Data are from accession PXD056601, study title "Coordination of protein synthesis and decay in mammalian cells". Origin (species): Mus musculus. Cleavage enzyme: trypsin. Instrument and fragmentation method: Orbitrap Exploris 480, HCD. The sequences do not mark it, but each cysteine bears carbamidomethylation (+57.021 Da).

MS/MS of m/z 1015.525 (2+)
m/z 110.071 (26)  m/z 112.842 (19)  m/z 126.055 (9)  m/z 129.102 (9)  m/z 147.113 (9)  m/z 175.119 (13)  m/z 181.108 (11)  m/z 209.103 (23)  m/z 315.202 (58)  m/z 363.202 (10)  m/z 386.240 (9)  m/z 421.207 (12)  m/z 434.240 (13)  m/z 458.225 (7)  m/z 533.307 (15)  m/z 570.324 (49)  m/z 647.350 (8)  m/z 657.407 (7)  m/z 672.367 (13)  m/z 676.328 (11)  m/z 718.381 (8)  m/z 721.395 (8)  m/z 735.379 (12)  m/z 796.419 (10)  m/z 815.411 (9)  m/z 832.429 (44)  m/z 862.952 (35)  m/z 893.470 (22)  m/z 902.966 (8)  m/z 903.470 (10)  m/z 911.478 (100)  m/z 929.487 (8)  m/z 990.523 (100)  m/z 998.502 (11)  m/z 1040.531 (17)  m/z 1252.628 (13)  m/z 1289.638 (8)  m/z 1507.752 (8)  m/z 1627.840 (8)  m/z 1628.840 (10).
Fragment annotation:
imm. H 110.071
y1-18 129.102
y1 147.113
a2 181.108
b2 209.103
y3 315.202
internal APPP 363.202
y4 386.240
internal PPPE 421.207
internal PPPAA 434.240
internal PPPAAV 533.307
y6 570.324
y8 796.419
y18^2 862.952
y9 893.470
y19-17^2 902.966
y19-17^2 M+1 903.470
y19^2 911.478
y10 990.523
b11 1040.531
y13 1289.638
y17 1627.840
y17 M+1 1628.840
Interpretation: HAPPPAAVNGQPPPEPSAPAK
Reliability: 99%
Molecular formula: C91H140N26O27
Theoretical neutral mass: 2029.0381 Da
Explained intensity: 73%
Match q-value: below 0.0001
Source protein: La-related protein 1 (Larp1, Q6ZQ58)
Protein positions: 105-125